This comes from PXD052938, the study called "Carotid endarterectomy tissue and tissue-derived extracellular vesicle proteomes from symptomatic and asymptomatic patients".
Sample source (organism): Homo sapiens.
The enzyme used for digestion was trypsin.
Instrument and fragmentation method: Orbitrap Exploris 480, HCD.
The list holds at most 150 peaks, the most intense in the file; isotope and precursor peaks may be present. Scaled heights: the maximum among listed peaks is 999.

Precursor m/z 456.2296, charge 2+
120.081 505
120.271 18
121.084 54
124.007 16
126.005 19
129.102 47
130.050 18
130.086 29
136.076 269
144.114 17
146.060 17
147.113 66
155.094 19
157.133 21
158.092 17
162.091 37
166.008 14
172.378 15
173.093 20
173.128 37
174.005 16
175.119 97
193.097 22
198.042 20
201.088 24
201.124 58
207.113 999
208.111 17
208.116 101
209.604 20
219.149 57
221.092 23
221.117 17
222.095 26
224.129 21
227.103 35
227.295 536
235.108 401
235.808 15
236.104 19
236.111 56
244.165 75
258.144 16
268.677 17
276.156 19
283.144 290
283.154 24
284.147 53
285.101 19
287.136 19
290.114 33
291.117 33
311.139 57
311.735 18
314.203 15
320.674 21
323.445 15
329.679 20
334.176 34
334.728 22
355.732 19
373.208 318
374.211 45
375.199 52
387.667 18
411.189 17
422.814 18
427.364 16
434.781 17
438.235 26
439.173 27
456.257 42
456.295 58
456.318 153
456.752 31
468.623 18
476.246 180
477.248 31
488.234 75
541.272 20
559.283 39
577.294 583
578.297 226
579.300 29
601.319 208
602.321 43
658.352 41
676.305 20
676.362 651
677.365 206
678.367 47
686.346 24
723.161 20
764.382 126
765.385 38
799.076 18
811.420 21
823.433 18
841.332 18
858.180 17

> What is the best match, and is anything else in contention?
FYIDPEK
How sure: 0.99

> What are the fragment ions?
| m/z | ion |
|---|---|
| 147.113 | y1 |
| 276.156 | y2 |
| 373.208 | y3 |
| 488.234 | y4 |
| 601.319 | y5 |
| 764.382 | y6 |
| 311.139 | b2 |
| 129.102 | y1-H2O |
| 130.086 | y1-NH3 |
| 258.144 | y2-H2O |
| 283.144 | a2 |
| 120.081 | immonium F |
| 136.076 | immonium Y |
| 121.084 | immonium F M+1 |
| 284.147 | a2 M+1 |
| 374.211 | y3 M+1 |
| 602.321 | y5 M+1 |
| 765.385 | y6 M+1 |

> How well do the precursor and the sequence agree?
Theoretical m/z 456.2291; mass error +1.1 ppm.